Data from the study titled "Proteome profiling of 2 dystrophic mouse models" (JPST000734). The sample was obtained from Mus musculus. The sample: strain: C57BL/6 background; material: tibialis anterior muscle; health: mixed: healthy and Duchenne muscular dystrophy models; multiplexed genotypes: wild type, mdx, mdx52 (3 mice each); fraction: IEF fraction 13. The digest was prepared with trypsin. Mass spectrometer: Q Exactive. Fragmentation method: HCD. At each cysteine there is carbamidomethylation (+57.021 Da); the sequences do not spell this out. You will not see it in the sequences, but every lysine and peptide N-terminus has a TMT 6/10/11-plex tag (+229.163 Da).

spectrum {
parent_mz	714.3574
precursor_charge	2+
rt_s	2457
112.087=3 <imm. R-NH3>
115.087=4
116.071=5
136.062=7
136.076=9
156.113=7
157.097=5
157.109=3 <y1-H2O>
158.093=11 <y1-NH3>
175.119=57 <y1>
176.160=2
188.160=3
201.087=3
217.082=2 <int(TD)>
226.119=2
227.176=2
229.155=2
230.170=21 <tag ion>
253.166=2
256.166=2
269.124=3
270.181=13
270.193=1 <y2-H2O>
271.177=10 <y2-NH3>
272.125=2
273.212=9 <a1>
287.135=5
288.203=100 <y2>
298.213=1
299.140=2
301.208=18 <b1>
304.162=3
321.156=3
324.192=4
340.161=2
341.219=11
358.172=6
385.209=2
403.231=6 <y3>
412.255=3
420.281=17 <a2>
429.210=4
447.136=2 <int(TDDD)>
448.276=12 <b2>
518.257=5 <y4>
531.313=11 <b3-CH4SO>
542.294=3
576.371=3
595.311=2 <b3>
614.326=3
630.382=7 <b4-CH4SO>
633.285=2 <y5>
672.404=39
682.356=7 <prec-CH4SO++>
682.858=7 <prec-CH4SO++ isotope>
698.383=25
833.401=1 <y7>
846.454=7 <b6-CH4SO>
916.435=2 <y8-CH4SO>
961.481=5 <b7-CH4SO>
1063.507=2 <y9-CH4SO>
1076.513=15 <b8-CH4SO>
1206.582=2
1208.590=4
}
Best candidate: AFM[+15.9949]VTDDDIR
Conf.: 0.99
PTMs: oxidation on M3
Molecular formula: C58[13C]4H99N14[15N]O21S
Mass error: +2.6 ppm
Share of listed intensity explained: 64%
Bond coverage: 8 of 9
Protein: Methyl-CpG-binding domain protein 3 (Mbd3, Q9Z2D8)
Protein's organism: Mus musculus
Observed mass: 1426.700 Da